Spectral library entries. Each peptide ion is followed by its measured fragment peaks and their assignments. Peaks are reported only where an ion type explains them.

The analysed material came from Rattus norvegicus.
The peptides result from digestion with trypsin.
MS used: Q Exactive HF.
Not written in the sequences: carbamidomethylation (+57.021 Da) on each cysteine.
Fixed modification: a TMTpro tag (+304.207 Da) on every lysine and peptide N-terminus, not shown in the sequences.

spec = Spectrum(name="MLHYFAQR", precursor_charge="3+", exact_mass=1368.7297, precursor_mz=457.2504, peak_list=[(110.071, 100, "immonium H"), (120.081, 11, "immonium F"), (136.076, 17, "immonium Y"), (158.092, 3, "y1-17"), (175.119, 12, "y1"), (286.151, 4, "y2-17"), (305.214, 18, "whole tag"), (374.215, 6, "y3"), (408.260, 5, "a1"), (436.255, 30, "b1"), (521.283, 25, "y4"), (521.343, 5, "a2"), (549.339, 37, "b2"), (684.346, 36, "y5"), (686.398, 11, "b3"), (821.404, 10, "y6"), (934.489, 5, "y7")])
Probability correct: 0.99